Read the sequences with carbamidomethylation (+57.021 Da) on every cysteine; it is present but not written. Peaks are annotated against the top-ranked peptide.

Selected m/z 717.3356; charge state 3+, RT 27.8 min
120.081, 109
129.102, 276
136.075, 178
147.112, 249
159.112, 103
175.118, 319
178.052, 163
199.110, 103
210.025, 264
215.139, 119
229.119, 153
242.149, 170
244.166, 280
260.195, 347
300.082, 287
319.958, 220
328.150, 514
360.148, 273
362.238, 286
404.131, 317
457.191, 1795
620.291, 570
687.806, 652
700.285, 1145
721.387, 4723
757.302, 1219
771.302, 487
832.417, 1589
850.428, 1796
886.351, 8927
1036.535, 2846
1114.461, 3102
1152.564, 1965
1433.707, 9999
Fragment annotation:
147.112  y(1) +K
362.238  y(3) +SK
721.387  y(6) +PDF
850.428  y(7) +E
1036.535  y(9) +SV
700.285  b(6)
757.302  b(7) +G
886.351  b(8) +E
1114.461  b(10) +ID
129.102  y(1)-H2O
832.417  y(7)-H2O
229.119  int(ID)
120.081  immonium F
Possible sequences:
* (+42.01)-ADGREEGEIDSVEPDFSKK (0.90)
Formula: C90H140N24O37 | Mass error: +1.8 ppm | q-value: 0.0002 | Protein: eIF-4F 25 kDa subunit (CHLRE_03g199900v5, A8IXR5) | Taxon: Chlamydomonas reinhardtii

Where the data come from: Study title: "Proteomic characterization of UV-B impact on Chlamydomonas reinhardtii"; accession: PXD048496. Species: Chlamydomonas reinhardtii. Recorded for this sample: material: cells, membrane-enriched pellet; treatment: UV-B; time: 16 h; medium: High Salt Medium. The enzyme used for digestion was trypsin. Acquired on Q Exactive HF.